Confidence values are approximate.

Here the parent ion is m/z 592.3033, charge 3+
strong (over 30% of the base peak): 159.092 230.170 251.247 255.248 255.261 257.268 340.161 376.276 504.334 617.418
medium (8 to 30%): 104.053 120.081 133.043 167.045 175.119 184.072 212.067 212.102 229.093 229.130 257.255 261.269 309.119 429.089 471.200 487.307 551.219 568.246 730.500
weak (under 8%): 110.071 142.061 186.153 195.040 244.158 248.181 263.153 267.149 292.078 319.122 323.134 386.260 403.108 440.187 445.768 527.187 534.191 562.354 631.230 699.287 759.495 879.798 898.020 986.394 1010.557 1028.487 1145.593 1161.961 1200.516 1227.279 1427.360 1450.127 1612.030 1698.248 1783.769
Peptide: NNPNQMC[+57.0215]WLLQK[+229.1629] (near certain)
Modifications: carbamidomethylation on C7 and a TMT 6/10/11-plex tag on K12
Formula: C74[13C]4H124N21[15N]O21S2
Calculated mass: 1773.8857 Da
Precursor error: +1.3 ppm
Matched intensity: 51%
Bonds covered: 8 of 11
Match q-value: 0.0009
Neutral mass: 1773.888 Da
Identified fragments:
104.05 M immonium
133.04 C(cam) immonium
159.09 W immonium
212.07 b2-NH3+
229.09 b2+
230.17 intact tag
244.16 y2-NH3++
309.12 b3-NH3+
340.16 int PNQ
376.28 y1+
440.19 b4+
471.20 int PNQM
487.31 y2-NH3+
504.33 y2+
551.22 b5-NH3+
568.25 b5+
617.42 y3+
631.23 int PNQMC[+57.0215]
699.29 b6+
730.50 y4+

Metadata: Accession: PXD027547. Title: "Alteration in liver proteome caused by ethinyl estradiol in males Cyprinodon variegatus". Organism of origin: Cyprinodon variegatus. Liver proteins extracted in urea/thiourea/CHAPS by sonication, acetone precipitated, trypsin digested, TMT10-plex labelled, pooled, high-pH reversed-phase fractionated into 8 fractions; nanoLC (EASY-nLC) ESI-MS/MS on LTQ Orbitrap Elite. Recorded for this sample: run type: fraction series; material: liver; sex: male; TMT mix: 5 ethinyl estradiol 100 ng/L pools and 5 solvent control (DMSO) pools; time: 7 days exposure. Digestion was done with trypsin. Measured on LTQ Orbitrap Elite.